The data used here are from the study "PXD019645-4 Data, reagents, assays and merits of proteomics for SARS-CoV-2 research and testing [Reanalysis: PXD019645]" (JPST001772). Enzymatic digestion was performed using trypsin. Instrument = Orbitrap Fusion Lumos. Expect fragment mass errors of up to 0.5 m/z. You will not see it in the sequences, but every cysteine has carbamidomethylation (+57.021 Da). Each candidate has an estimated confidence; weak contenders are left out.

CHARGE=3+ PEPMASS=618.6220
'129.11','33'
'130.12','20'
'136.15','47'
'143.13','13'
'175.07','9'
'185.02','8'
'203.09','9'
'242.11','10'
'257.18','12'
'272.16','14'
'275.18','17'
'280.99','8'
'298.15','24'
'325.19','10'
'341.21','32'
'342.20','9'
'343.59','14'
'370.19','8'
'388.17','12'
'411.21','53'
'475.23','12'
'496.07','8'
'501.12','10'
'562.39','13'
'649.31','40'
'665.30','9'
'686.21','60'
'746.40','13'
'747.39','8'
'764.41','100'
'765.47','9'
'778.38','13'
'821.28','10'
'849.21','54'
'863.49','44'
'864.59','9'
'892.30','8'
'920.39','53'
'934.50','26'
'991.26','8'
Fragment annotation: 764.41 -> y7; 686.21 -> b5; 849.21 -> b6; 411.21 -> b3; 920.39 -> b7; 136.15 -> immonium Y; 863.49 -> y8; 649.31 -> y6; 129.11 -> y1-H2O; 934.50 -> y9; 298.15 -> b2; 275.18 -> y2; 343.59 -> b5++; 746.40 -> y7-H2O; 562.39 -> y5; 388.17 -> y3; 257.18 -> y2-H2O; 475.23 -> y4; 821.28 -> a6; 325.19 -> y6++; 765.47 -> y7 M+1; 864.59 -> y8 M+1; 496.07 -> b8++; 892.30 -> a7; 991.26 -> b8; 280.99 -> b2-NH3; 370.19 -> y3-H2O
First choice: CHLCDYAAVDSSSLKK
Match confidence: 99%
Alternative assignments: nothing close
Mods: only the fixed ones
Explained intensity: 81%
Backbone bonds with an ion: 12 of 15
Neutral mass: 1852.844 Da